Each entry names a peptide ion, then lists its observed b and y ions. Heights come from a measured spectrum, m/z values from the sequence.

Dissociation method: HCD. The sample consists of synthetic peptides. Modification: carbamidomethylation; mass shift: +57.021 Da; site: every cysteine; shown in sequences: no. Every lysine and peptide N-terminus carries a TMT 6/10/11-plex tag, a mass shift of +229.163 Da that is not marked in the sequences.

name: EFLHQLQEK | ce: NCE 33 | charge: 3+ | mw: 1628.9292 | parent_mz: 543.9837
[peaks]
884.483 20 b5
874.520 60 y5
756.424 280 b4
746.461 350 y4
633.377 460 y3
627.838 40 b8^2
619.365 420 b3
563.316 100 b7^2
562.835 10 y7^2
506.281 140 b2
505.318 340 y2
499.287 220 b6^2
442.745 999 b5^2
437.763 30 y5^2
378.716 370 b4^2
376.276 220 y1
373.734 20 y4^2
359.213 20 b1
317.192 20 y3^2

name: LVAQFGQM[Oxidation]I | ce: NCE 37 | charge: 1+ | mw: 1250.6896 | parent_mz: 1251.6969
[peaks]
973.567 140 b7
845.508 170 b6
788.487 210 b5
641.418 749 b4
513.360 759 b3
442.323 889 b2
343.254 999 b1
279.137 50 y2

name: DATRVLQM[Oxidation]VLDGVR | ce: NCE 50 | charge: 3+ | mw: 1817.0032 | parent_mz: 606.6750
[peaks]
1013.594 30 b7
885.536 20 b6
772.451 20 b5
673.383 20 b4
658.388 80 y6
580.818 20 b8^2
559.320 70 y5
517.282 150 b3
507.301 220 b7^2
446.236 60 y4
443.271 90 b6^2
416.234 200 b2
386.729 50 b5^2
345.197 220 b1
337.195 180 b4^2
331.209 999 y3
274.187 30 y2
175.119 619 y1

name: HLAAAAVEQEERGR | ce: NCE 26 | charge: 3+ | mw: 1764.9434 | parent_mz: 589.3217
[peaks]
1378.716 90 b11
1249.674 80 b10
992.573 160 b8
863.530 100 b7
796.423 150 b13^2
767.912 70 b12^2
764.462 160 b6
700.368 480 y13^2
693.424 80 b5
689.862 80 b11^2
643.826 320 y12^2
622.387 150 b4
608.307 100 y11^2
560.819 60 b9^2
551.350 120 b3
537.270 50 y9^2
496.790 220 b8^2
480.313 140 b2
432.269 160 b7^2
387.696 769 y6^2
382.734 669 b6^2
367.229 250 b1
347.216 430 b5^2
311.697 220 b4^2
276.179 60 b3^2
259.146 559 y4^2
232.140 60 y2
194.624 999 y3^2
175.119 150 y1

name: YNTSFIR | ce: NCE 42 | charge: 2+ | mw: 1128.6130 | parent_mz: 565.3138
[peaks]
842.425 90 b5
737.394 70 y6
695.356 340 b4
623.351 50 y5
608.324 190 b3
522.303 50 y4
507.276 180 b2
435.271 50 y3
393.234 220 b1
288.203 80 y2
175.119 999 y1

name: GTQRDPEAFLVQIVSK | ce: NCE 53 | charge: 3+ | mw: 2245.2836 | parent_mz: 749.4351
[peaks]
1231.627 49 b9
1084.558 74 b8
1013.521 136 b7
803.519 37 y5
787.426 296 b5
675.460 111 y4
672.859 99 b10^2
672.399 123 b4
616.317 358 b9^2
562.376 469 y3
542.783 432 b8^2
516.298 432 b3
507.264 913 b7^2
463.308 974 y2
442.743 62 b6^2
394.217 999 b5^2
388.239 395 b2
376.276 579 y1
336.703 222 b4^2
287.192 247 b1

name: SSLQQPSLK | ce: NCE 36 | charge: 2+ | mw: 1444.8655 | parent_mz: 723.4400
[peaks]
1129.678 50 y8
1070.604 50 b8
1042.646 60 y7
957.520 70 b7
929.562 90 y6
870.488 20 b6
801.503 110 y5
773.435 529 b5
673.445 999 y4
645.377 500 b4
576.392 90 y3
517.318 290 b3
404.234 270 b2
376.276 340 y1
317.202 170 b1

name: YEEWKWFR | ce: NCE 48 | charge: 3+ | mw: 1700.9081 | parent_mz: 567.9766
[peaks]
865.525 10 y4
837.398 90 b4
690.871 10 b6^2
651.319 420 b3
597.832 170 b5^2
590.827 30 y6^2
526.306 50 y5^2
522.276 360 b2
508.267 130 y3
433.266 20 y4^2
393.234 340 b1
322.187 190 y2
175.119 999 y1

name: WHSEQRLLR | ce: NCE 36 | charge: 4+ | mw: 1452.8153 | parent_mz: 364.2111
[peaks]
769.383 20 b4
685.447 10 y5
640.340 30 b3
553.308 131 b2
527.275 30 b6^2
519.794 151 y8^2
451.264 939 y7^2
449.224 50 b5^2
427.242 20 b8^3
416.250 202 b1
407.748 172 y6^2
401.287 394 y3
385.195 50 b4^2
351.852 40 b6^3
346.865 71 y8^3
343.227 636 y5^2
320.674 101 b3^2
288.203 404 y2
279.198 50 y4^2
277.158 192 b2^2
201.147 10 y3^2
175.119 999 y1

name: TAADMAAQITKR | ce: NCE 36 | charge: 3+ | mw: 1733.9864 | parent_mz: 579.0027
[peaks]
989.492 83 b8
861.434 166 b7
780.945 250 b11^2
719.360 333 b5
702.895 250 y11^2
667.377 83 y10^2
633.424 83 y3
588.319 999 b4
574.345 916 y8^2
473.292 166 b3
402.255 166 b2
331.218 166 b1
175.119 749 y1

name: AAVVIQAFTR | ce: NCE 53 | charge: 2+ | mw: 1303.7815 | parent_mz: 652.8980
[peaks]
811.524 20 b6
735.415 20 y6
683.465 100 b5
622.331 10 y5
570.381 699 b4
494.272 50 y4
471.313 999 b3
423.235 30 y3
372.244 809 b2
301.207 480 b1
276.167 70 y2
175.119 410 y1

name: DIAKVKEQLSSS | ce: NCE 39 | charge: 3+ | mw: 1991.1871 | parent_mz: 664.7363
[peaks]
1106.625 90 y8
1007.557 170 y7
886.576 120 b4
824.506 160 y11^2
800.505 200 b8^2
767.964 70 y10^2
736.476 100 b7^2
732.445 120 y9^2
671.955 50 b6^2
529.318 220 b3
493.326 170 b5^2
458.281 310 b2
443.792 240 b4^2
345.197 999 b1
280.114 40 y3
193.082 140 y2
106.050 40 y1

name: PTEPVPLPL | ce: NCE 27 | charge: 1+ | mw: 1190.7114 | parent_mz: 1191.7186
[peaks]
1060.624 20 b8
963.571 500 b7
850.487 30 b6
764.455 10 y7
753.434 999 b5
654.366 70 b4
635.413 80 y6
557.313 390 b3
439.292 60 y4
428.271 30 b2
229.155 60 y2

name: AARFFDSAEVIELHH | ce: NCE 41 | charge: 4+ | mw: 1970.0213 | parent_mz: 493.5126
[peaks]
1224.621 60 b9
1095.578 30 b8
1024.541 20 b7
937.509 40 b6
783.412 10 b12^2
747.415 20 y6
662.348 90 b10^2
648.346 170 y5
612.814 999 b9^2
548.293 430 b8^2
535.262 170 y4
528.346 10 b3
512.774 430 b7^2
469.258 799 b6^2
411.745 40 b5^2
406.220 90 y3
372.244 20 b2
338.211 30 b4^2
324.677 20 y5^2
301.207 20 b1
293.136 140 y2
264.676 50 b3^2
156.077 689 y1
136.078 30 y3^3